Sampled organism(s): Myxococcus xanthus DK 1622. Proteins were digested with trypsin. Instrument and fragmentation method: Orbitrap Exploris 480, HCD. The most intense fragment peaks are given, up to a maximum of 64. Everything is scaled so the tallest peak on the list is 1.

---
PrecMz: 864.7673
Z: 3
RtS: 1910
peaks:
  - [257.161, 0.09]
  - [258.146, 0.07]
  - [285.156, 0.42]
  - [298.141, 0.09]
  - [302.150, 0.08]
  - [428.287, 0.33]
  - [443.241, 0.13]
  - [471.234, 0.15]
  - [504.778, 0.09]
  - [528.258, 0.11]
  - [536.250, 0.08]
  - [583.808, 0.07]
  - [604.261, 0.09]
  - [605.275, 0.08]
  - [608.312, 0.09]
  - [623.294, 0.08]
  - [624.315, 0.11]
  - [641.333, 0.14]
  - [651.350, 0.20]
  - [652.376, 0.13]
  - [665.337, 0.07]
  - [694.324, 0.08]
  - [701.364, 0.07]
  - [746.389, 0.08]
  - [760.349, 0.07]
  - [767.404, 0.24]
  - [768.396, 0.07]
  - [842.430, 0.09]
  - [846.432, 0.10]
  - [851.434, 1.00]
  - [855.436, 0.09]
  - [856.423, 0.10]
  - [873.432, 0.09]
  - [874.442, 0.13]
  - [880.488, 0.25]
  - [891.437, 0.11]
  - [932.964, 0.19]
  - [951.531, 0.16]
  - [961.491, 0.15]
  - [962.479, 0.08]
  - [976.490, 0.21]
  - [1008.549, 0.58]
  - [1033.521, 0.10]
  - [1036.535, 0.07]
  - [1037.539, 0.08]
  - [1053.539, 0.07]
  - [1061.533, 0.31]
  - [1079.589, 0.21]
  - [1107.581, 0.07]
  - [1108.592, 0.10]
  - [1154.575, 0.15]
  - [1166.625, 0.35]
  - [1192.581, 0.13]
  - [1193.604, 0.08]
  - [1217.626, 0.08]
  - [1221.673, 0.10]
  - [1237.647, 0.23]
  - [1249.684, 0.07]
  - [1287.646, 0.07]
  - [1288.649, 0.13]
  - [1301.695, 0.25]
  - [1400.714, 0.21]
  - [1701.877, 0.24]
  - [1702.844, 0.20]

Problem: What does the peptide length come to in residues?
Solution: 25 amino acid residues.

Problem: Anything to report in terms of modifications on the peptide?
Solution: No modification to report.

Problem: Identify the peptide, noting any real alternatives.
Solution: VGQWGISYPGFYASAGAIDSHPALK [0.99]

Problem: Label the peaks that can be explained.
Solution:
m/z 257.161: a(3)
m/z 258.146: internal-GIS
m/z 285.156: b(3)
m/z 302.150: internal-PGF
m/z 428.287: y(4)
m/z 443.241: a(4)
m/z 471.234: b(4)
m/z 504.778: y(10) 2+
m/z 528.258: b(5)
m/z 536.250: internal-PGFYA
m/z 583.808: y(12) 2+
m/z 624.315: b(6)-NH3
m/z 641.333: b(6)
m/z 652.376: y(6)
m/z 767.404: y(7)
m/z 842.430: y(17)-H2O 2+
m/z 851.434: y(17) 2+
m/z 873.432: b(8)-H2O
m/z 880.488: y(8)
m/z 891.437: b(8)
m/z 932.964: y(18) 2+
m/z 951.531: y(9)
m/z 976.490: y(19) 2+
m/z 1008.549: y(10)
m/z 1061.533: y(21) 2+
m/z 1079.589: y(11)
m/z 1154.575: y(22) 2+
m/z 1166.625: y(12)
m/z 1192.581: b(11)
m/z 1237.647: y(13)
m/z 1400.714: y(14)
m/z 1701.877: y(17)

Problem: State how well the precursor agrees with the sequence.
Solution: From the calculated m/z, 864.7676, an error of -0.3 ppm follows.